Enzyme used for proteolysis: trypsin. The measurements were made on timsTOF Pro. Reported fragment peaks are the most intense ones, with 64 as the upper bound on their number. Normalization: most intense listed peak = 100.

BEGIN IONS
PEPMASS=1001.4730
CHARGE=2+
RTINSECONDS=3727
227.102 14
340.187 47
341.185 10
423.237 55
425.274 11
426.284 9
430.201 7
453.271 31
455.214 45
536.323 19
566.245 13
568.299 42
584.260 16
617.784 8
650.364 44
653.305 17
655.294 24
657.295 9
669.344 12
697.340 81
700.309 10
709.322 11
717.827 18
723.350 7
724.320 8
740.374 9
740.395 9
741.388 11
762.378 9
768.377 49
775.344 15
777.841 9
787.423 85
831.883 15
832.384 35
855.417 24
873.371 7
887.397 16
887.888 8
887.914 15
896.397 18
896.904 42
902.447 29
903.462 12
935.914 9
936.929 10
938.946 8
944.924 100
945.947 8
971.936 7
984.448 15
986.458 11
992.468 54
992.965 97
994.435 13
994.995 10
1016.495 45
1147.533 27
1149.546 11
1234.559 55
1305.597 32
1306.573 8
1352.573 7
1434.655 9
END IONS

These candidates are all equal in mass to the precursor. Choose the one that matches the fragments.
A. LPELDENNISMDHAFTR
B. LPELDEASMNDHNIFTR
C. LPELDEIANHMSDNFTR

The answer is B, LPELDEASMNDHNIFTR. Count of matched b and y ions: 13 for A, 25 for B and 13 for C.

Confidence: 0.99
Peaks accounted for: int PE = 227.102; b3 = 340.187; y3 = 423.237; a4 = 425.274; b4 = 453.271; int PELD = 455.214; y4 = 536.323; b5 = 568.299; int PELDE = 584.260; y10^2+ = 617.784; y5 = 650.364; y11^2+ = 653.305; int PELDEA = 655.294; a6 = 669.344; b6 = 697.340; y12-NH3^2+ = 709.322; y12^2+ = 717.827; b7 = 768.377; y13^2+ = 775.344; y6 = 787.423; y14^2+ = 831.883; b8 = 855.417; y15-H2O^2+ = 887.397; y15-NH3^2+ = 887.888; y15^2+ = 896.397; y7 = 902.447; y16-H2O^2+ = 935.914; y16^2+ = 944.924; b9 = 986.458; p-H2O^2+ = 992.468; p-NH3^2+ = 992.965; y8 = 1016.495; y9 = 1147.533; y10 = 1234.559; y11 = 1305.597; b12 = 1352.573; y12 = 1434.655